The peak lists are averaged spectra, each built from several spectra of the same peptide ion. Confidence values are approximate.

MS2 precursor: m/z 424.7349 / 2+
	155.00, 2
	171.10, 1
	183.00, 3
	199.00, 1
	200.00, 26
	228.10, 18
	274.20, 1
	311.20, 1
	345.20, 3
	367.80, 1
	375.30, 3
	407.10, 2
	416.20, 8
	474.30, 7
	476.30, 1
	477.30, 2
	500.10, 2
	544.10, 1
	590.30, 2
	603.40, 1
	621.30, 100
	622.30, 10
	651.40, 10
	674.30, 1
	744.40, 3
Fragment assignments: 274.20 = y2; 345.20 = y3; 474.30 = y4; 621.30 = y5; 228.10 = b2; 375.30 = b3; 674.30 = b6; 200.00 = a2; 622.30 = y5 iso1
Best hit: NIFEAVR (secure)
Modifications: none
Monoisotopic mass: 847.4552 Da
Order taken from the database: N1-I2

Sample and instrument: Source species: Schizosaccharomyces pombe. Fragmentation method: CID. The fragment scans are low resolution (about ±0.5 m/z).